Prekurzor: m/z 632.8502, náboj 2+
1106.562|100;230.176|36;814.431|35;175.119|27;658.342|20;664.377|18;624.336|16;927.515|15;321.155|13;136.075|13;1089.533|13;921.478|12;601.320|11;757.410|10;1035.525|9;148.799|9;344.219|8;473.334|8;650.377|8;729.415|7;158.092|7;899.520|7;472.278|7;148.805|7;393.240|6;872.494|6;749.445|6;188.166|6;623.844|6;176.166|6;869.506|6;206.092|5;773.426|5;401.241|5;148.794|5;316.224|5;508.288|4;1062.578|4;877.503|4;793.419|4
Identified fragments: 175.119: y1 +R, 508.288: y4 +GLY, 664.377: y6 +GV, 793.419: y7 +E, 921.478: y9 +GA, 344.219: b1 +[+229.1629]-N, 401.241: b2 +G, 472.278: b3 +A, 601.320: b4 +E, 658.342: b5 +G, 757.410: b6 +V, 814.431: b7 +G, 927.515: b8 +L, 158.092: y1-NH3, 321.155: y2-NH3, 316.224: a1, 729.415: a6, 899.520: a8, 623.844: p-H2O²⁺, 624.336: p-NH3²⁺, 136.075: Y immonium
Rank 1: [+229.1629]-NGAEGVGLYR, confident, 99%
Modifications: a TMT 6/10/11-plex tag on the N-terminus
Calculated monoisotopic mass: 1263.6774 Da
Precursor error: +6.6 ppm
Matched intensity: 50%
Bond coverage: 9 of 9
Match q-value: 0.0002
Neutral mass: 1263.686 Da
Order not fixed by the main ion series: none

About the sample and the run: The sample was taken from Escherichia coli. Conditions of this sample: strain: DH5-alpha; material: cell lysate digest; medium: LB broth. Cleavage enzyme: trypsin. Fragmentation by HCD; spectra measured on Orbitrap Fusion.